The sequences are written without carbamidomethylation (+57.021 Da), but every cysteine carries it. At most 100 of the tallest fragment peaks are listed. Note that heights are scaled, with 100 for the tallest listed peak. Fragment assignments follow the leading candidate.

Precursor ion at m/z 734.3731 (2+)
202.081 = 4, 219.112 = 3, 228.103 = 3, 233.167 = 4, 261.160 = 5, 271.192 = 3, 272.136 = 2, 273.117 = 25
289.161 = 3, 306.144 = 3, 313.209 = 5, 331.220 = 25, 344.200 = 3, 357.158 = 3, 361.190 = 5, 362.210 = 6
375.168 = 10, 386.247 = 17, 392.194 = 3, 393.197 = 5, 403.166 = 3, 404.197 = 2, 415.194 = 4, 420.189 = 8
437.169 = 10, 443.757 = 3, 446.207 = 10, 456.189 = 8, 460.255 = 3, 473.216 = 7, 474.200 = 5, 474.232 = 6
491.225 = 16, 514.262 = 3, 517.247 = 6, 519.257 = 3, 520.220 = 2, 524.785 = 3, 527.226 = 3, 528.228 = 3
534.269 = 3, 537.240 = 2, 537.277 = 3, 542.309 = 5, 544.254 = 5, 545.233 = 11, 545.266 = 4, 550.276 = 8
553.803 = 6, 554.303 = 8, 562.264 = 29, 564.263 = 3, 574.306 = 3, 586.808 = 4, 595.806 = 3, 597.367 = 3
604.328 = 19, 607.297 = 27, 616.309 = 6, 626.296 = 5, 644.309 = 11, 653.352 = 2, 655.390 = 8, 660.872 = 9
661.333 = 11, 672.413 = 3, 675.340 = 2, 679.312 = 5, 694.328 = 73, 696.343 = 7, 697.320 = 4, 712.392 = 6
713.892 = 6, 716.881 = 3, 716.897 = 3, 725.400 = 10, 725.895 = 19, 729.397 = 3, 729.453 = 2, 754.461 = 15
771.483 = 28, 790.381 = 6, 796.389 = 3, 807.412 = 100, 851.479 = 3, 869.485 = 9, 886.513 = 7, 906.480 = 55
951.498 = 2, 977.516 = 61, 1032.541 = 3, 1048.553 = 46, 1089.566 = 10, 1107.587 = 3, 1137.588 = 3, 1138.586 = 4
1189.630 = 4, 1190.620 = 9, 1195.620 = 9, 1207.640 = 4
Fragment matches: 289.161 [y2 +NR], 550.276 [y4 +NF], 607.297 [y5 +G], 694.328 [y6 +S], 807.412 [y7 +I], 906.480 [y8 +V], 977.516 [y9 +A], 1048.553 [y10 +A], 524.785 [y10^2], 1195.620 [y11 +F], 202.081 [b2 +SN], 273.117 [b3 +A], 420.189 [b4 +F], 491.225 [b5 +A], 562.264 [b6 +A], 661.333 [b7 +V], 272.136 [y2-NH3], 790.381 [y7-NH3], 403.166 [b4-NH3], 473.216 [b5-H2O], 474.200 [b5-NH3], 544.254 [b6-H2O], 545.233 [b6-NH3], 644.309 [b7-NH3], 392.194 [a4], 534.269 [a6], 219.112 [AF internal], 361.190 [AFAA internal], 404.197 [NAFA internal]
Best candidate: SNAFAAVISGNFNR
Estimated confidence: very strong, 99%
Chemical formula: C64H98N20O20
Precursor mass error: +3.4 ppm
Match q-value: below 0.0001
Protein: BTB domain-containing protein (BJG266_LOCUS9302, A0A815DCH5)
Location: 115-128
Order not shown by the fragments: S1-N2, N11-F12, N13-R14
Looks chimeric with: FLTGYDVLLDRR/2 at m/z 734.41, with 261.160 [b2], 331.220 [y2], 362.210 [b3], 672.413 [y5], 697.320 [b6], 771.483 [y6], 796.389 [b7], 886.513 [y7], 1137.588 [b10], 1207.640 [y10]

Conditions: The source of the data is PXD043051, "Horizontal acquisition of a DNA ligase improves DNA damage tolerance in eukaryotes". The sample analysed here came from Adineta vaga. Sample details: material: whole animal soluble protein extract. Peptides were generated by digestion with trypsin. Note that the instrument was timsTOF Pro.